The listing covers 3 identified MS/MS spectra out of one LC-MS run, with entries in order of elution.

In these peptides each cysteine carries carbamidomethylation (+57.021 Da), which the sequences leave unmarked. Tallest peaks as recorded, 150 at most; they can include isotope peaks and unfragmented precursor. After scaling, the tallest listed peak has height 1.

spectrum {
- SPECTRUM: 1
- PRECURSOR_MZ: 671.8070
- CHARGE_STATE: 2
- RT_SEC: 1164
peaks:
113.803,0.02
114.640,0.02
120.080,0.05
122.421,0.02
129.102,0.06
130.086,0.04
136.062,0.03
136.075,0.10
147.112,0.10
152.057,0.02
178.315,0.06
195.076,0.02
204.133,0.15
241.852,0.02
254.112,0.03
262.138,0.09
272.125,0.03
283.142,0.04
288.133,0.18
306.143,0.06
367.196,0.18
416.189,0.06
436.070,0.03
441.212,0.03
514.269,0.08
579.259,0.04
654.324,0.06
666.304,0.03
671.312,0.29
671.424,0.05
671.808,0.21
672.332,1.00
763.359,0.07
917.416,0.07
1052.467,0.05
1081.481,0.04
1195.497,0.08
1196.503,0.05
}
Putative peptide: GSDRYPPGSYDK via the M+1 peak
Confidence in the match: 0.99
Marked peaks:
129.10	y1-H2O
130.09	y1-NH3
136.08	imm Y
147.11	y1
262.14	y2
416.19	b4
579.26	b5
666.30	y6
763.36	y7
917.42	b9
1195.50	b11
1196.50	b11 iso1

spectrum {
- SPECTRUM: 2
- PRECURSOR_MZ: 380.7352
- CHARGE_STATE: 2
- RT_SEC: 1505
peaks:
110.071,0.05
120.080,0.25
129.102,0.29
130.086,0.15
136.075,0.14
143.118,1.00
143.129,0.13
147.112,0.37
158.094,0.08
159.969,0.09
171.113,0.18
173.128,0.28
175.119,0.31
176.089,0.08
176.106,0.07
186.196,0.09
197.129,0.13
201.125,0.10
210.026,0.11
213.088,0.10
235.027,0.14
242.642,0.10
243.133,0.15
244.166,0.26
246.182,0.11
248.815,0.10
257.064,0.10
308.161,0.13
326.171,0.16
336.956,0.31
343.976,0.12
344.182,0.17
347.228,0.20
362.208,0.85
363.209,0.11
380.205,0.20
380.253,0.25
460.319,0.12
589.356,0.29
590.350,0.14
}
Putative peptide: AVELTVK via the M+1 peak
Confidence in the match: 0.98
Marked peaks:
129.10	y1-H2O
130.09	y1-NH3
143.12	a2
147.11	y1
171.11	b2
246.18	y2
326.17	internal ELT-H2O
344.18	internal ELT
347.23	y3
460.32	y4
589.36	y5

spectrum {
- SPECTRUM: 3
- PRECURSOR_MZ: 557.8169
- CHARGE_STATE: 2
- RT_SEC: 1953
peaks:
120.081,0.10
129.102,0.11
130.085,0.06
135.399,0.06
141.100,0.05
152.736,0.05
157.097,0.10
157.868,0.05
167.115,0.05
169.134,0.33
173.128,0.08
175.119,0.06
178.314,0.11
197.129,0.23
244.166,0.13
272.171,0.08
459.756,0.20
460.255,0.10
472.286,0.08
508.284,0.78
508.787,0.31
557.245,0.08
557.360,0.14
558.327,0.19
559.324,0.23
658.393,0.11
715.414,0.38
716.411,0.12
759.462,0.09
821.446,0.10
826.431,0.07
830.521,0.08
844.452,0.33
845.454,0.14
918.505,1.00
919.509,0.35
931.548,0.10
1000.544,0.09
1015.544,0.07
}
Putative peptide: LGVEGVSSLPR via the M+1 peak
Confidence in the match: 0.99
Marked peaks:
175.12	y1
272.17	y2
472.29	y4
658.39	y6
715.41	y7
716.41	y7 iso1
826.43	y8-H2O
844.45	y8
845.45	y8 iso1
1000.54	y10

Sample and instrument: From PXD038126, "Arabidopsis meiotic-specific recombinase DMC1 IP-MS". This sample is of Arabidopsis thaliana origin. The study searched for regulators of the meiotic recombinase DMC1 stability in Arabidopsis by anti-FLAG immunoprecipitation-mass spectrometry of DMC1-FLAG transgenic plants, with empty-vector (FLAG) plants used to remove background interactors. Candidate interactors were analysed for GO enrichment and DMC1 ubiquitination sites were mapped. Sample details: treatment: anti-FLAG immunoprecipitation. Digestion: trypsin. For these measurements the instrument was Orbitrap Fusion Lumos and fragmentation was done by HCD.